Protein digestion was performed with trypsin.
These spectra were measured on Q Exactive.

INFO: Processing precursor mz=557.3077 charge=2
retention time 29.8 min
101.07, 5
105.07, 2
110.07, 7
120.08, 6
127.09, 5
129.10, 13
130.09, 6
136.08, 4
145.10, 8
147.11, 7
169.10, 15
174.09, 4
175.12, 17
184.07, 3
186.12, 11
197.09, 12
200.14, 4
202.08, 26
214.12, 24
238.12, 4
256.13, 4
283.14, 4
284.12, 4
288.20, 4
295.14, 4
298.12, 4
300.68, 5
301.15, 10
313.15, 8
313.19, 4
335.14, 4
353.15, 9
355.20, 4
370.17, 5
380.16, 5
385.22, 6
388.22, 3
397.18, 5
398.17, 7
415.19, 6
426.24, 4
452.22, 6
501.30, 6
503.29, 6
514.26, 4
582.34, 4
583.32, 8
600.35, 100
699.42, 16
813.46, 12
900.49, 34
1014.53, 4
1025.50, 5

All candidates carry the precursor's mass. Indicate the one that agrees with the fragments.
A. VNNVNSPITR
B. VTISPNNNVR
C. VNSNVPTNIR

Which one? C, VNSNVPTNIR. How many b and y ions does each candidate match? 4 for A, 2 for B and 13 for C.

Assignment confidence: 99%
Fragment assignments:
* 174.09 = internal NS-CO
* 175.12 = y1
* 184.07 = internal NS-H2O
* 186.12 = a2
* 197.09 = b2-NH3
* 202.08 = internal NS
* 214.12 = b2
* 283.14 = b3-H2O
* 284.12 = b3-NH3
* 288.20 = y2
* 295.14 = internal PTN-H2O
* 300.68 = y5^2
* 301.15 = b3
* 313.15 = internal PTN
* 385.22 = y3-NH3
* 397.18 = b4-H2O
* 398.17 = b4-NH3
* 415.19 = b4
* 426.24 = internal PTNI
* 503.29 = y4
* 514.26 = b5
* 582.34 = y5-H2O
* 583.32 = y5-NH3
* 600.35 = y5
* 699.42 = y6
* 813.46 = y7
* 900.49 = y8
* 1014.53 = y9